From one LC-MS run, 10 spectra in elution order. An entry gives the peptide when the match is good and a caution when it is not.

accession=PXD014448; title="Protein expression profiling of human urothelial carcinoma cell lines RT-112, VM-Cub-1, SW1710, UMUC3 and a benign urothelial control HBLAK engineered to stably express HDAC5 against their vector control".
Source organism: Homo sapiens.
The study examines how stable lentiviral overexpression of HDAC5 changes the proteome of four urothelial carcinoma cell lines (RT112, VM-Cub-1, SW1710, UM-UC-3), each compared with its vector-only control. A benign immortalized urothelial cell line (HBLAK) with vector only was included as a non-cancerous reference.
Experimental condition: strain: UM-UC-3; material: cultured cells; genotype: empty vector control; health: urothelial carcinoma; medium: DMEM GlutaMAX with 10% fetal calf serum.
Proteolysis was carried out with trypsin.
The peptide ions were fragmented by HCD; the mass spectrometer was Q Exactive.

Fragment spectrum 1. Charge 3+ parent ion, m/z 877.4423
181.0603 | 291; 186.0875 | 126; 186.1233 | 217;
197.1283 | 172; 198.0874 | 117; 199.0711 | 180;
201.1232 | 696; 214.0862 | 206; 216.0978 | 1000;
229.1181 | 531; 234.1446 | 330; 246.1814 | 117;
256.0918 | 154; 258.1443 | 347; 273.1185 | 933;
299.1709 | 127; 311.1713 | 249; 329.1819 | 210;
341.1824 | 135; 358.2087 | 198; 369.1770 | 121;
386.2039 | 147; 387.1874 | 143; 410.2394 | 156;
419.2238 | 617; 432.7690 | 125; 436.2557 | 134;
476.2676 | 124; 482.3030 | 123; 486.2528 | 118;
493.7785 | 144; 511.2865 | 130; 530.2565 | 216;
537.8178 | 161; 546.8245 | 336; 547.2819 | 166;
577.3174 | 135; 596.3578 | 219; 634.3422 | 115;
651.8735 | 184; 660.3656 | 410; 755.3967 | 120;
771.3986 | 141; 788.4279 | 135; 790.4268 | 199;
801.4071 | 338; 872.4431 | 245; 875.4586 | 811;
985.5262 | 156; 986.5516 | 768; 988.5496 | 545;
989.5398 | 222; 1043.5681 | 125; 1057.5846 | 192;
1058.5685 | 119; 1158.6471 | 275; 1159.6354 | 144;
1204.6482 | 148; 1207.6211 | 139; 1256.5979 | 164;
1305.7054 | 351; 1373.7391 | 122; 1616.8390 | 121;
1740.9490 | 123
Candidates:
#1 SQGLSQLYHNQSQGLLSQLQGQSK with an M+1 precursor: moderate, 65%
#2 SQGLSQLYHN(deam)QSQGLLSQLQGQSK: very weak, 20%
Measured neutral mass: 2629.305 Da (M+1 peak)
Labelled peaks for the leading candidate: y2 = 234.1446, y4 = 419.2238, y5 = 547.2819, y6 = 660.3656, y7 = 788.4279, y8 = 875.4586, y9 = 988.5496, y11 = 1158.6471, y13 = 1373.7391, y22^2 = 1207.6211, b2 = 216.0978, b3 = 273.1185, b4 = 386.2039, b11 = 1256.5979, y5-17 = 530.2565, y7-17 = 771.3986, b2-18 = 198.0874, b2-17 = 199.0711, b3-17 = 256.0918, b4-17 = 369.1770, a4 = 358.2087, internal QG = 186.0875, internal LS = 201.1232, internal GLS = 258.1443, internal QGL = 299.1709, internal LSQ-18 = 311.1713, internal LSQ = 329.1819

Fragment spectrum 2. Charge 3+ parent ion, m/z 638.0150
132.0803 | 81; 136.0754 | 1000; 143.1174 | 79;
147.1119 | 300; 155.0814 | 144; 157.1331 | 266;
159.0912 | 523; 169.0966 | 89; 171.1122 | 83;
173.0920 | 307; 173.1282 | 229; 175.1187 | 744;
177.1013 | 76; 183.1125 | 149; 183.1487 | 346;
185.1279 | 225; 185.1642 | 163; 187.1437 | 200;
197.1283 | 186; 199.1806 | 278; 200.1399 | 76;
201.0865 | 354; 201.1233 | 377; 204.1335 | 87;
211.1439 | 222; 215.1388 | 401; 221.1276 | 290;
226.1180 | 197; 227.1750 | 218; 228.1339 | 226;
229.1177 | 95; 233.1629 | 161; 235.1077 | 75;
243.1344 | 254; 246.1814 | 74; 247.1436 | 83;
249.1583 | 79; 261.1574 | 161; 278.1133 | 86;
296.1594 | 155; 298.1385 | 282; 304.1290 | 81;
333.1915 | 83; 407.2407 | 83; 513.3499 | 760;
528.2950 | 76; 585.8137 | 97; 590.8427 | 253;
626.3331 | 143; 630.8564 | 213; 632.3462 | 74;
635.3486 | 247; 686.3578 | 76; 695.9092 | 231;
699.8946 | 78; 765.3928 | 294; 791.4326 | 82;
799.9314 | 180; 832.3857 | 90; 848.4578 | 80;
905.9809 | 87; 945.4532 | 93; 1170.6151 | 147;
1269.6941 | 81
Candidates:
#1 EALSNKVDELAH(cam)FLLR: very weak, 35%
Measured neutral mass: 1911.023 Da
Labelled peaks: y1 = 175.1187, y6^2 = 407.2407, y8^2 = 528.2950, y10 = 1269.6941, y10^2 = 635.3486, y13^2 = 799.9314, b2 = 201.0865, b11 = 1170.6151, b11^2 = 585.8137, y13-17^2 = 791.4326, b3-18 = 296.1594, a2 = 173.0920, precursor-17^3 = 632.3462

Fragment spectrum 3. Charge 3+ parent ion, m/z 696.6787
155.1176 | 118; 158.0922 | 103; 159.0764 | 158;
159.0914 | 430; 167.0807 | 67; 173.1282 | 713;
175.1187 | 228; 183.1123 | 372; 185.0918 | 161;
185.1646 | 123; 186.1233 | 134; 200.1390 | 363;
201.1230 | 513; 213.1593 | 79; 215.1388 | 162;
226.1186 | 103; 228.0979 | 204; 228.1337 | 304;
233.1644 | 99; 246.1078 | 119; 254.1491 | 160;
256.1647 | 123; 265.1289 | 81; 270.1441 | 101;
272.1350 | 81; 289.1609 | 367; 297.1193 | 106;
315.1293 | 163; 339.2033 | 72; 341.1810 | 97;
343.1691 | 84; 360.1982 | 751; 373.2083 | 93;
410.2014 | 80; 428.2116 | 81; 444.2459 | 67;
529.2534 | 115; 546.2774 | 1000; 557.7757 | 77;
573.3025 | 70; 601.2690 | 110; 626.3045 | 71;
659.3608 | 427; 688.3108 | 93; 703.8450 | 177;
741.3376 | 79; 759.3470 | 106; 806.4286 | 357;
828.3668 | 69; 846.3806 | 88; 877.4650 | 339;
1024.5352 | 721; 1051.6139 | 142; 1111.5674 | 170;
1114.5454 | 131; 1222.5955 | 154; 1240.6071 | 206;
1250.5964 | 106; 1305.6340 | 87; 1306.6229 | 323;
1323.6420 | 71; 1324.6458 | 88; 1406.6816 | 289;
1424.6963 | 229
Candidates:
#1 LSASSLTM(cam)ESFAFLWAGGR: weak, 40%
Measured neutral mass: 2087.014 Da
Labelled peaks: y1 = 175.1187, y3 = 289.1609, y4 = 360.1982, y5 = 546.2774, y6 = 659.3608, y7 = 806.4286, y8 = 877.4650, y9 = 1024.5352, y10 = 1111.5674, y11 = 1240.6071, b2 = 201.1230, y1-17 = 158.0922, y3-17 = 272.1350, y4-17 = 343.1691, y5-17 = 529.2534, y5-17^2 = 265.1289, y11-18 = 1222.5955, b2-18 = 183.1123, b3-18 = 254.1491, b4-18 = 341.1810, b5-18 = 428.2116, a2 = 173.1282, internal SA = 159.0764, internal LT = 215.1388, internal SAS-18 = 228.0979, internal SAS = 246.1078, immonium W = 159.0914

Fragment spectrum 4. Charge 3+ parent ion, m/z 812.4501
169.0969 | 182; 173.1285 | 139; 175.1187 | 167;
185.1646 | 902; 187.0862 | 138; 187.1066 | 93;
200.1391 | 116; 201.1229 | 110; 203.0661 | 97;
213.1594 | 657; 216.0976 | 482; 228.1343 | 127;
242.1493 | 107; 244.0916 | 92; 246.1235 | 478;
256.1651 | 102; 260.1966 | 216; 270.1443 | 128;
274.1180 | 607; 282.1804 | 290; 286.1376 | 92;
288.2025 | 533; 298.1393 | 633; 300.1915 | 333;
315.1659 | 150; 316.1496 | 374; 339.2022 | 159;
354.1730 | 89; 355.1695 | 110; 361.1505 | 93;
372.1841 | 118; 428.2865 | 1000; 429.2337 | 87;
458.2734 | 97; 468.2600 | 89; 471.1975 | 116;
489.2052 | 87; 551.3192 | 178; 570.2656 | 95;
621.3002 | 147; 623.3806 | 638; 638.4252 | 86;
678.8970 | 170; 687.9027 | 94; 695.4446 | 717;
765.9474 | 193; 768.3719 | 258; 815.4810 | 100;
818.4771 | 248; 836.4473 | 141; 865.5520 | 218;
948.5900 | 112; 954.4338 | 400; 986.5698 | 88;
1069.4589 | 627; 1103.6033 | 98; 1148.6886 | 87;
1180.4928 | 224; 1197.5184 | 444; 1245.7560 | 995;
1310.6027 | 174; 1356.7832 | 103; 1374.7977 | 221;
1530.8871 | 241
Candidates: unassigned
Measured neutral mass: 2434.328 Da

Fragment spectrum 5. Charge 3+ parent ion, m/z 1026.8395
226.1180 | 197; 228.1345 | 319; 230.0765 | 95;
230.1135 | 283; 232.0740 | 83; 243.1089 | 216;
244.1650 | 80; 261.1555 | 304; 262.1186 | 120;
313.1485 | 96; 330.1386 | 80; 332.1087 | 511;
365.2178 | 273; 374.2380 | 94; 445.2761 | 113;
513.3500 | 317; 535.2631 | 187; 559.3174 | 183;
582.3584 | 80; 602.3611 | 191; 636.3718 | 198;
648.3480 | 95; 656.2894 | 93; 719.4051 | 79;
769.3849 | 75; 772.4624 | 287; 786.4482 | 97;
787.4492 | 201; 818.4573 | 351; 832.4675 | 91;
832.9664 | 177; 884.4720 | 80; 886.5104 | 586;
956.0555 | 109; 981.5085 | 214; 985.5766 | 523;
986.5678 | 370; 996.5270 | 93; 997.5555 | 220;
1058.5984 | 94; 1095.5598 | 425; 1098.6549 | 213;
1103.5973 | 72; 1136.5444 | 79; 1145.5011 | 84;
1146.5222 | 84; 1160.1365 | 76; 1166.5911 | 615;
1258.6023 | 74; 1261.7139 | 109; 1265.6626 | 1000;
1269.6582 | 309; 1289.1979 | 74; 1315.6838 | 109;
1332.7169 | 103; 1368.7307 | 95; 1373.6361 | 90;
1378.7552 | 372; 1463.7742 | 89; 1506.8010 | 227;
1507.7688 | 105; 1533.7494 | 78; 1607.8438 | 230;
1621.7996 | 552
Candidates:
#1 AC(cam)GYDSLQHLINQNSDYLVNGISLNLR with an M+1 precursor: weak, 45%
#2 AC(cam)GYDSLQHLIN(deam)QNSDYLVNGISLNLR: very weak, 20%
#3 AC(cam)GYDSLQHLINQN(deam)SDYLVNGISLNLR: very weak, 20%
Either deamidation, or the instrument picked a heavier isotope.
Source protein: TELO2-interacting protein 1 homolog (TTI1, O43156); Location: 681-707; Measured neutral mass: 3077.497 Da (M+1 peak)
Labelled peaks for the leading candidate: y5 = 602.3611, y7 = 772.4624, y8 = 886.5104, y9 = 985.5766, y10 = 1098.6549, y11 = 1261.7139, y13 = 1463.7742, b2 = 232.0740, b10 = 1145.5011, b11 = 1258.6023

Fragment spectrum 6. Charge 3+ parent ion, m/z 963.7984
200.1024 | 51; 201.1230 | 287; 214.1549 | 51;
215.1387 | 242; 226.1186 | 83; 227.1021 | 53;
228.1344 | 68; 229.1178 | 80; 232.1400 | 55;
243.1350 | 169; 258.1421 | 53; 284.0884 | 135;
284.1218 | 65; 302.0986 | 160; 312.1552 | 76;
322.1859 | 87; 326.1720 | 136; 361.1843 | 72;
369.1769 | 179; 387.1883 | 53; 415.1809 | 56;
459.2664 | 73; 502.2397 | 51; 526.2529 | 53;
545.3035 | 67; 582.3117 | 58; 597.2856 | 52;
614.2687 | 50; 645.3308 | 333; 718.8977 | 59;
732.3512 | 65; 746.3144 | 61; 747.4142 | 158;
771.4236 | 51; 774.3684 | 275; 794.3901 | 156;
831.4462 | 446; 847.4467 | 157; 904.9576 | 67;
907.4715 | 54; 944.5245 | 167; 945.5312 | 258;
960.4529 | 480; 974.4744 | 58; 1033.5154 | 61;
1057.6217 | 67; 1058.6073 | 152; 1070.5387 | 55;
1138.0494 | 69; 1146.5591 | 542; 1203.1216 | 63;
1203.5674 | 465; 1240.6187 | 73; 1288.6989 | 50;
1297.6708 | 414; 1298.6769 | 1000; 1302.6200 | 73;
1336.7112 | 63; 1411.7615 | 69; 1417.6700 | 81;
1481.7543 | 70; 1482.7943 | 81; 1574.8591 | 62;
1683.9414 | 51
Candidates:
#1 EGDIVTLIN(deam)KDC(cam)IDVGWWEGELNGR: moderate, 80%
#2 EGDIVTLINKDC(cam)IDVGWWEGELNGR with an M+1 precursor: very weak, 10%
Either deamidation, or the instrument picked a heavier isotope.
Source protein: SH3 domain-containing kinase-binding protein 1 (SH3KBP1, Q96B97); Location: 290-314; Measured neutral mass: 2888.373 Da
Labelled peaks for the leading candidate: y2 = 232.1400, y4 = 459.2664, y6 = 645.3308, y7 = 774.3684, y8 = 960.4529, y10 = 1203.5674, y11 = 1302.6200, y19^2 = 1138.0494, b3 = 302.0986, b4 = 415.1809, b14^2 = 794.3901, b3-18 = 284.0884, b6-18 = 597.2856, a4 = 387.1883

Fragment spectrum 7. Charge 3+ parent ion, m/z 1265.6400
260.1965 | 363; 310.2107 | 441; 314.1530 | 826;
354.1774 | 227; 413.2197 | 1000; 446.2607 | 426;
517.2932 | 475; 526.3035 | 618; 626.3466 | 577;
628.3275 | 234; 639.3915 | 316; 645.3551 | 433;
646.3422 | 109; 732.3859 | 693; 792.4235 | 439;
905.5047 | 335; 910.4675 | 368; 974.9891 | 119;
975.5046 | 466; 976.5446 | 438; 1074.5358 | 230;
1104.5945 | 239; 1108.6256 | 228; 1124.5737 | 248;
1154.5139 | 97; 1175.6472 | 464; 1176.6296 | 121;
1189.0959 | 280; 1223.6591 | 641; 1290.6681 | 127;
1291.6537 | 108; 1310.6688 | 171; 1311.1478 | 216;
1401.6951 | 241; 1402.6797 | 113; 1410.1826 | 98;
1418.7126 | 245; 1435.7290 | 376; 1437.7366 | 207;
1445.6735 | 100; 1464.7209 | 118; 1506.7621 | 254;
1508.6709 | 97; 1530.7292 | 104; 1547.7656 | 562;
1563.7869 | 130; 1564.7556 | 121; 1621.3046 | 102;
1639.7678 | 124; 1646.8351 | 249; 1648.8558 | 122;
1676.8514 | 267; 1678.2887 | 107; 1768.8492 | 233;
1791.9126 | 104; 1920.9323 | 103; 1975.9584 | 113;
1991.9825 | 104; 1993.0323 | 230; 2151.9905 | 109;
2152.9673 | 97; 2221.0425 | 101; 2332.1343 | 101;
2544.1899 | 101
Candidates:
#1 M(ox)LVVLLQ(-nh3)ANRDPDAGIDEAQVEQDAQALFQAGELK: very weak, 10%
#2 M(ox)LVVLLQANRDPDAGIDEAQ(-nh3)VEQDAQALFQAGELK: very weak, 10%
#3 M(ox)LVVLLQAN(-nh3)RDPDAGIDEAQVEQDAQALFQAGELK: very weak, 10%
Localization is not certain.
Measured neutral mass: 3793.898 Da
Labelled peaks for the leading candidate: y2 = 260.1965, y4 = 446.2607, y5 = 517.2932, y6 = 645.3551, y7 = 792.4235, y8 = 905.5047, y9 = 976.5446, y10 = 1104.5945, y11 = 1175.6472, y12 = 1290.6681, y13 = 1418.7126, y14 = 1547.7656, y15 = 1646.8351, y27^2 = 1464.7209, b18^2 = 975.5046, b21^2 = 1124.5737, b22^2 = 1189.0959, b26^2 = 1410.1826, b27^2 = 1445.6735, y6-17 = 628.3275, y13-17 = 1401.6951, y14-17 = 1530.7292

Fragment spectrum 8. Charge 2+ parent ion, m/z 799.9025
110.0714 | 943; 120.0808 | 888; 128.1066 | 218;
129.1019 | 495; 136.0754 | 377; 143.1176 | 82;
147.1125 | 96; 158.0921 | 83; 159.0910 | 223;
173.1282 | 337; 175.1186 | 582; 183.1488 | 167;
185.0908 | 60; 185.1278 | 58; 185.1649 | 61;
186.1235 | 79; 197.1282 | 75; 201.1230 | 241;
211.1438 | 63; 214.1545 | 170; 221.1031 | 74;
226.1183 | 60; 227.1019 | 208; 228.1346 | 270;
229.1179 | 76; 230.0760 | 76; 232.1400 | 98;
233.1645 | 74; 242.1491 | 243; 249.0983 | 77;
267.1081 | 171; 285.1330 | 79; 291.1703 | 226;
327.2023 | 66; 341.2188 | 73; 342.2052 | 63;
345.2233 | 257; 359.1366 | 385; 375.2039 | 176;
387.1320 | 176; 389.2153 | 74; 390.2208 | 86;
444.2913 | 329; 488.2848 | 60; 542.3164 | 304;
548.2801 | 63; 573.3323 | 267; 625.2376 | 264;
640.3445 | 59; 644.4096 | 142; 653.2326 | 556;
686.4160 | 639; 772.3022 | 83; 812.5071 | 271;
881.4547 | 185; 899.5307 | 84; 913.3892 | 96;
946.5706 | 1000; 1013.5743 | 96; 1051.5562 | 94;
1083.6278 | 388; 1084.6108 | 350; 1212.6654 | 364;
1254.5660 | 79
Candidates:
#1 C(pyrocam)SGVEHFILEVIGR: moderate, 70%
Measured neutral mass: 1597.790 Da
Labelled peaks: y1 = 175.1186, y2 = 232.1400, y3 = 345.2233, y4 = 444.2913, y5 = 573.3323, y6 = 686.4160, y8 = 946.5706, y9 = 1083.6278, y9^2 = 542.3164, y10 = 1212.6654, b4 = 387.1320, b6 = 653.2326, b8 = 913.3892, b11 = 1254.5660, y1-17 = 158.0921, a4 = 359.1366, a6 = 625.2376, internal VE-28 = 201.1230, internal VE = 229.1179, internal EH-18 = 249.0983, internal EH = 267.1081, internal HF = 285.1330, immonium H = 110.0714, immonium F = 120.0808

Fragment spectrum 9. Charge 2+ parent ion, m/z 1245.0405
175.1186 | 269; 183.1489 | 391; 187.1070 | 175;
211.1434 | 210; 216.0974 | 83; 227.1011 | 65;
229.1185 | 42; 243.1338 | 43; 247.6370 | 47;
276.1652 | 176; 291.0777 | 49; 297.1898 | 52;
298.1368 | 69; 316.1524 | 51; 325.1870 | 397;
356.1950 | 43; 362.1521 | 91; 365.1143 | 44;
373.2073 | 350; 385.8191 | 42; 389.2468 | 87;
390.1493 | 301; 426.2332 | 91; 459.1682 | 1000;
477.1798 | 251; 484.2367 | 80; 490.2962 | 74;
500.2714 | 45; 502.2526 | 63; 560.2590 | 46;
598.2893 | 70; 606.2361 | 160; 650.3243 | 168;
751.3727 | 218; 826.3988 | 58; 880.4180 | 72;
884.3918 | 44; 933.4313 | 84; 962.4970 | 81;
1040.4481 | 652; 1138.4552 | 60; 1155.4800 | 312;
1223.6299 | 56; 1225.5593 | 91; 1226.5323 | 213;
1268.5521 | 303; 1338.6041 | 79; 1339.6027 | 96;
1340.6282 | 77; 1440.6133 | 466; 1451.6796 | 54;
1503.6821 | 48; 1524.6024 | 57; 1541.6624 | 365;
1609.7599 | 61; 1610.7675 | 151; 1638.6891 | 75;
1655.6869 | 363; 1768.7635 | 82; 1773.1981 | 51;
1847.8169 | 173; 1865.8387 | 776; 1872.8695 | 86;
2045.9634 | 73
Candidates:
#1 C(pyrocam)FVSFPLNTGDLDC(cam)ETC(cam)TITR: moderate, 75%
Measured neutral mass: 2488.066 Da
Labelled peaks: y1 = 175.1186, y2 = 276.1652, y3 = 389.2468, y4 = 490.2962, y5 = 650.3243, y6 = 751.3727, y7 = 880.4180, y8 = 1040.4481, y9 = 1155.4800, y10 = 1268.5521, y12 = 1440.6133, y13 = 1541.6624, y14 = 1655.6869, y15 = 1768.7635, y16 = 1865.8387, y16^2 = 933.4313, b2 = 291.0777, b3 = 390.1493, b4 = 477.1798, y9-17 = 1138.4552, y13-17 = 1524.6024, y14-17 = 1638.6891, y16-18 = 1847.8169, b4-18 = 459.1682, b5-18 = 606.2361, a3 = 362.1521, internal PL-28 = 183.1489, internal VS = 187.1070, internal PL = 211.1434, internal NT = 216.0974, internal DL = 229.1185, internal PLN = 325.1870, internal PLNT = 426.2332

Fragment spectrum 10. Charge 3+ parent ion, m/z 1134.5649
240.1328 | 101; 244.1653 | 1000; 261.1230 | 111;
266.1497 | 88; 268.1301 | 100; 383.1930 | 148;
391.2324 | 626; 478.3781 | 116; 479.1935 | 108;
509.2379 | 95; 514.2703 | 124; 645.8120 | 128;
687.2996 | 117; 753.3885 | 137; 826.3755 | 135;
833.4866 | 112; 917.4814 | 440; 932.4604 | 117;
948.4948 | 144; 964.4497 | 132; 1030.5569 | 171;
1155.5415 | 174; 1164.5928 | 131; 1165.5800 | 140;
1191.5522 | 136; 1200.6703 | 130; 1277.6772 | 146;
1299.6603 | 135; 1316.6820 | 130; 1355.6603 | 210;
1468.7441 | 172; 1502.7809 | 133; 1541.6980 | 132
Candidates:
#1 EVDPASNTYTLVTC(cam)LGLSYDGLLGNNQIFPK with an M+2 precursor: weak, 60%
Measured neutral mass: 3400.673 Da (M+2 peak)
Labelled peaks: y2 = 244.1653, y3 = 391.2324, y8 = 917.4814, y9 = 1030.5569, y11 = 1200.6703, b11 = 1191.5522, internal VDPA = 383.1930